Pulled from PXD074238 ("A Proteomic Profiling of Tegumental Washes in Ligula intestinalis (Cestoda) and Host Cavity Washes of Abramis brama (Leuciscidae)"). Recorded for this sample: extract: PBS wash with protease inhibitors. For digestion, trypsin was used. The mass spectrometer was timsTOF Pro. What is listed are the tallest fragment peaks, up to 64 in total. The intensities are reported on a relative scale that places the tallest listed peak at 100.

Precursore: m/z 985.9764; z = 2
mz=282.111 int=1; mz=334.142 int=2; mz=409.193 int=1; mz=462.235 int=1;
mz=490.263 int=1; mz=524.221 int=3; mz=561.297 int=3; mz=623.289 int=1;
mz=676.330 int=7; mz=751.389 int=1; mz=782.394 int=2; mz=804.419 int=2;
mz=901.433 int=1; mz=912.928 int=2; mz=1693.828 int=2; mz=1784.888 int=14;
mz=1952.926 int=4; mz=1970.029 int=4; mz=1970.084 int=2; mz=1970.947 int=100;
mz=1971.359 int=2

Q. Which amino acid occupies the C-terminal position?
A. Lysine, written K.

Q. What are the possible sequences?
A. {"ADFKVDQDTTVQVDMMK": "90%"}

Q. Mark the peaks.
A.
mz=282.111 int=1 [?]; mz=334.142 int=2 [b3]; mz=409.193 int=1 [y3]; mz=462.235 int=1 [b4];
mz=490.263 int=1 [internal-DFKV]; mz=524.221 int=3 [y4]; mz=561.297 int=3 [b5]; mz=623.289 int=1 [y5];
mz=676.330 int=7 [b6]; mz=751.389 int=1 [?]; mz=782.394 int=2 [?]; mz=804.419 int=2 [?];
mz=901.433 int=1 [?]; mz=912.928 int=2 [?]; mz=1693.828 int=2 [?]; mz=1784.888 int=14 [?];
mz=1952.926 int=4 [?]; mz=1970.029 int=4 [?]; mz=1970.084 int=2 [?]; mz=1970.947 int=100 [?];
mz=1971.359 int=2 [?]

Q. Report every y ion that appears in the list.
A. y3, y4 and y5.